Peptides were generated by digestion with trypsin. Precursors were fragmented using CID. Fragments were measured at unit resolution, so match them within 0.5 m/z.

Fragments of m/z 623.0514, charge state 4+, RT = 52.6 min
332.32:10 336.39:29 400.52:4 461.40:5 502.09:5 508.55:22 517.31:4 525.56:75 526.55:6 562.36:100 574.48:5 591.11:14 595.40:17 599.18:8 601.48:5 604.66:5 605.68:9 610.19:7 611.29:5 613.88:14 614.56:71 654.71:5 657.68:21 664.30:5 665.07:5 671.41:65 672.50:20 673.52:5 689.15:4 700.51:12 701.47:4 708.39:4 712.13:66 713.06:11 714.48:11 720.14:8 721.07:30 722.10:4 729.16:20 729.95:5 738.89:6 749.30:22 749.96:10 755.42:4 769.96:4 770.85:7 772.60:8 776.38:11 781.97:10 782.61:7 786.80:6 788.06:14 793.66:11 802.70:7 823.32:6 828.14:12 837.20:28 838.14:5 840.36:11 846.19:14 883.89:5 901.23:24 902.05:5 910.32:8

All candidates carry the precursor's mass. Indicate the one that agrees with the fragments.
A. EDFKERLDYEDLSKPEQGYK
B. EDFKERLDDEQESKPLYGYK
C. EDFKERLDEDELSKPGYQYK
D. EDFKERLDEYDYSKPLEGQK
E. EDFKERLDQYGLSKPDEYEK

D: EDFKERLDEYDYSKPLEGQK. Matched b and y ions stand at 13 for A, 12 for B, 14 for C, 23 for D and 13 for E.

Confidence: 99%
Fragment annotation:
332.32	y3
671.41	y6
336.39	y6(2+)
525.56	y9(2+)
664.30	y11(2+)
729.16	y12(2+)
562.36	y14(3+)
614.56	y15(3+)
749.30	y18(3+)
721.07	b11(2+)
846.19	b13(2+)
672.50	y6 iso1